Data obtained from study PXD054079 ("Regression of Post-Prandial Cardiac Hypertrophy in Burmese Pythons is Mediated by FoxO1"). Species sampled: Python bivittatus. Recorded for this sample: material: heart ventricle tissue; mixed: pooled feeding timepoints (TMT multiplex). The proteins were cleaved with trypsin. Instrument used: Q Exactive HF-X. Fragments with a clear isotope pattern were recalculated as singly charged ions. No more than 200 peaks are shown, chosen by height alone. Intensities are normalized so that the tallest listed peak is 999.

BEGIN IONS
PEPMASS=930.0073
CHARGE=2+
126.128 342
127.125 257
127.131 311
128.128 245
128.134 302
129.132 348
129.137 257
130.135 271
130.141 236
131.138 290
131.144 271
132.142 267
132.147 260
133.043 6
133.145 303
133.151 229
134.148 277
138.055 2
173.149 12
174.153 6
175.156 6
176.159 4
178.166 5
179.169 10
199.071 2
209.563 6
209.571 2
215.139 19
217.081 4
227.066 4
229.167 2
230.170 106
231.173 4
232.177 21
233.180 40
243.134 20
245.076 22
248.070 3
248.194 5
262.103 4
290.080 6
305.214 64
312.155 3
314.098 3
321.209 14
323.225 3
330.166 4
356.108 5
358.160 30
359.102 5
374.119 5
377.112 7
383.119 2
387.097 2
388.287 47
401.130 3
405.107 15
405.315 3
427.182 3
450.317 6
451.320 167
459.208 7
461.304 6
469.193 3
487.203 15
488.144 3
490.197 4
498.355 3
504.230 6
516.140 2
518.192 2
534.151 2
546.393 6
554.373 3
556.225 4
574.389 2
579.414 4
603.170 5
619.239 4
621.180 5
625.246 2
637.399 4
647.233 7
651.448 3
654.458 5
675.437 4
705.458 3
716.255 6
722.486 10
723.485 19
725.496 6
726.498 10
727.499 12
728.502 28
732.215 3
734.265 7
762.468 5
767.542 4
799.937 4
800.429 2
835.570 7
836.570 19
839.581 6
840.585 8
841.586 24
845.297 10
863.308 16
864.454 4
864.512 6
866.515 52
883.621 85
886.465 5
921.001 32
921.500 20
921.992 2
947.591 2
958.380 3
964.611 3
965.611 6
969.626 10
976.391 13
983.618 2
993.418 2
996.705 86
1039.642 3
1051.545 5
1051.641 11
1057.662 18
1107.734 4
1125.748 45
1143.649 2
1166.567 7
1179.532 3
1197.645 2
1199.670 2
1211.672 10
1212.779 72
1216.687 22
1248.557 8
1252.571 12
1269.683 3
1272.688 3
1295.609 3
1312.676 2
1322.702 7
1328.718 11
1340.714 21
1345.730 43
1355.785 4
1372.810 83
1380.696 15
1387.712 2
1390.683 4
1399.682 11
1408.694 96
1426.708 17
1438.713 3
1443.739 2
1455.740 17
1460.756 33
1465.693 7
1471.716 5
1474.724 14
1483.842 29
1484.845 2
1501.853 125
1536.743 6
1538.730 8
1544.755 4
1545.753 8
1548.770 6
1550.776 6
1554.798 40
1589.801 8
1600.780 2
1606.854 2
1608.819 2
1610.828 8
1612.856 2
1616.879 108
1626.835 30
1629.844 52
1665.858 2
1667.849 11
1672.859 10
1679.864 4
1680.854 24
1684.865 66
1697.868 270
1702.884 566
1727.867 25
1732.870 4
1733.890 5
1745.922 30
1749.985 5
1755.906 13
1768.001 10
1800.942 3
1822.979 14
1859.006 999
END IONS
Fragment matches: 126.128 reporter ion, 127.125 reporter ion, 127.131 reporter ion, 128.128 reporter ion, 128.134 reporter ion, 129.132 reporter ion, 129.137 reporter ion, 130.135 reporter ion, 130.141 reporter ion, 131.138 reporter ion, 131.144 reporter ion, 132.142 reporter ion, 132.147 reporter ion, 133.043 Imm-C(cam), 133.145 reporter ion, 133.151 reporter ion, 134.148 reporter ion, 215.139 a_2, 243.134 b_2, 305.214 intact tag, 330.166 a_3, 356.108 int(EDE-H2O), 358.160 b_3, 359.102 int(EC(cam)S-H2O), 374.119 int(EDE), 377.112 int(EC(cam)S), 387.097 int(DEC(cam)-H2O), 405.107 int(DEC(cam)), 451.320 y_1, 459.208 a_4, 469.193 b_4-H2O, 487.203 b_4, 490.197 int(C(cam)SEL), 534.151 int(EDEC(cam)), 619.239 a_5, 647.233 b_5, 675.437 int(ELK(tmtpro)), 716.255 b_6-H2O, 734.265 b_6, 762.468 int(SELK(tmtpro)), 799.937 y_8-H2O++, 800.429 y_8-NH3++, 845.297 b_7-H2O, 863.308 b_7, 864.454 y_9-H2O++, 883.621 y_2, 921.001 p-H2O++, 921.500 p-H2O++ isotope, 958.380 b_8-H2O, 976.391 b_8, 996.705 y_3, 1107.734 y_4-H2O, 1125.748 y_4, 1212.779 y_5, 1355.785 y_6-NH3, 1372.810 y_6, 1380.696 a_9, 1390.683 b_9-H2O, 1408.694 b_9, 1483.842 y_7-H2O, 1484.845 y_7-H2O isotope, 1501.853 y_7, 1616.879 y_8, 1745.922 y_9, 1859.006 p
Putative peptide: LEDEC(cam)SELK(tmtpro)K(tmtpro) (prob. 0.99)
Mods: carbamidomethylation on C5, a TMTpro tag on K9 and a TMTpro tag on K10
Chemical formula: C67[13C]14H137N15[15N]4O27S
Calculated monoisotopic mass: 1858.0003 Da
Error: -0.1 ppm